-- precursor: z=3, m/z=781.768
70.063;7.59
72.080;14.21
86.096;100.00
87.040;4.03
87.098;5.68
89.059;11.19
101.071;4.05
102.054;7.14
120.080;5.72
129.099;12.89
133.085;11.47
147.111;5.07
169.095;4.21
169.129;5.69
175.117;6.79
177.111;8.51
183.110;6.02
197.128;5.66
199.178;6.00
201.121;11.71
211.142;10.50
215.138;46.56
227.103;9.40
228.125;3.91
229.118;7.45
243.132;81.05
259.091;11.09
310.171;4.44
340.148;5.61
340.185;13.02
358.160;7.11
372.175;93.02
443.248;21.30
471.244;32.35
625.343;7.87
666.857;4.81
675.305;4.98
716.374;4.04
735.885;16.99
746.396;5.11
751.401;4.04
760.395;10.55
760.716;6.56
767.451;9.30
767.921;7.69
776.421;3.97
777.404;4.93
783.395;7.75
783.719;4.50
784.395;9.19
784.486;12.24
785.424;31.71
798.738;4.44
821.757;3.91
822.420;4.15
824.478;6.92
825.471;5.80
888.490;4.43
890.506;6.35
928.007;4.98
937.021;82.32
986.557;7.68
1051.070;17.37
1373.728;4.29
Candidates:
- IEEVPELPLVVEDKVESYKK	90%
PTMs: none; Intensity explained: 68%; Bond coverage: 5 of 19; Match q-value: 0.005; From protein: Large ribosomal subunit protein uL4 (RPL4, A0A0B8RT95); Position in protein: 144-163; Organism: Sus scrofa; Order not fixed by the main ion series: I1-E2, E6-K19
Peak labels:
70.063;7.59 = immonium P
72.080;14.21 = immonium V
86.096;100.00 = immonium L/I
87.040;4.03 = ?
87.098;5.68 = immonium L/I isotope
89.059;11.19 = ?
101.071;4.05 = ?
102.054;7.14 = immonium E
120.080;5.72 = ?
129.099;12.89 = ?
133.085;11.47 = ?
147.111;5.07 = y1+
169.095;4.21 = ?
169.129;5.69 = ?
175.117;6.79 = ?
177.111;8.51 = ?
183.110;6.02 = ?
197.128;5.66 = int VP
199.178;6.00 = ?
201.121;11.71 = int EV-CO
211.142;10.50 = int LP
215.138;46.56 = a2+
227.103;9.40 = int PE
228.125;3.91 = ?
229.118;7.45 = int EV
243.132;81.05 = b2+
259.091;11.09 = int EE
310.171;4.44 = ?
340.148;5.61 = int EEV-H2O
340.185;13.02 = int PEL
358.160;7.11 = int EEV
372.175;93.02 = b3+
443.248;21.30 = a4+
471.244;32.35 = b4+
625.343;7.87 = ?
666.857;4.81 = ?
675.305;4.98 = ?
716.374;4.04 = ?
735.885;16.99 = ?
746.396;5.11 = ?
751.401;4.04 = ?
760.395;10.55 = ?
760.716;6.56 = ?
767.451;9.30 = ?
767.921;7.69 = ?
776.421;3.97 = ?
777.404;4.93 = ?
783.395;7.75 = ?
783.719;4.50 = ?
784.395;9.19 = ?
784.486;12.24 = ?
785.424;31.71 = ?
798.738;4.44 = ?
821.757;3.91 = ?
822.420;4.15 = ?
824.478;6.92 = ?
825.471;5.80 = ?
888.490;4.43 = y15++
890.506;6.35 = ?
928.007;4.98 = y16-H2O++
937.021;82.32 = y16++
986.557;7.68 = y17++
1051.070;17.37 = y18++
1373.728;4.29 = ?

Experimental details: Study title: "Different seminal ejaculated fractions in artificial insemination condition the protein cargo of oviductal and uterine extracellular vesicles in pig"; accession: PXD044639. The sample derives from Sus scrofa domesticus. Sows were inseminated with one of three cumulative boar ejaculate fractions (F1 sperm-rich fraction; F2 F1 plus intermediate fraction; F3 F2 plus post-sperm-rich fraction) or left non-inseminated as controls, with five sows per group. Six days later, extracellular vesicles were isolated from oviductal and uterine flushings and their protein cargo was profiled. These runs appear to be oviductal samples, with the four groups coded A–D. Conditions of this sample: strain: Large White x Landrace crossbred sows; time: day 6 after onset of estrus or insemination; method: Agilent 6550 Q-TOF, reversed-phase C18, positive ESI, auto MS/MS. Protein digestion was performed with trypsin. Fragmentation method: CID.